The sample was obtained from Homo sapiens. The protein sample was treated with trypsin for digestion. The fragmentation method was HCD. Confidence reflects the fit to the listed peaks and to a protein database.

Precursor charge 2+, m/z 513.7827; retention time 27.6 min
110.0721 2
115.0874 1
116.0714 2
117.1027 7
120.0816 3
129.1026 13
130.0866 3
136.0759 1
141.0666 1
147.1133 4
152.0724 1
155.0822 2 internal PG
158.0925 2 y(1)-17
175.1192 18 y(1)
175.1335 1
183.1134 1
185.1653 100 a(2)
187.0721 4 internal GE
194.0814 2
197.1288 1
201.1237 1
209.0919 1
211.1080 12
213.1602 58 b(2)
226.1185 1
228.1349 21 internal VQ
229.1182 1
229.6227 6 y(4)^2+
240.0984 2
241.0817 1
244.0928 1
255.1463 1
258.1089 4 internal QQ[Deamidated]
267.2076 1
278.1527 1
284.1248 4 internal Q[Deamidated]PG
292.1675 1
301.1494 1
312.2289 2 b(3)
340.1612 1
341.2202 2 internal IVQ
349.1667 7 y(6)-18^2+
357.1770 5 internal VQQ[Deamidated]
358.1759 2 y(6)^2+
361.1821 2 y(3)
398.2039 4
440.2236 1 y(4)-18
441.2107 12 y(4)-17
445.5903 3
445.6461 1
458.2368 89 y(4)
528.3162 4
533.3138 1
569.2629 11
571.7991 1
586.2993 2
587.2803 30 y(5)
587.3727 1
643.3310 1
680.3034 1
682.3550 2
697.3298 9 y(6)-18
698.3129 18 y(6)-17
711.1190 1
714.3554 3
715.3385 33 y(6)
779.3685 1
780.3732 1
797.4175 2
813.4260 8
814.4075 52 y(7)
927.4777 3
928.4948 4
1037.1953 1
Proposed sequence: VIVQQ[Deamidated]PGER [98%]
Monoisotopic mass: 1025.5506 Da; Source protein: Unconventional myosin-Id (MYO1D, O94832); Location: 191-199; Taxon: Homo sapiens; Precursor neutral mass: 1025.551 Da; Residues the ladder does not order: V1-I2, G7-E8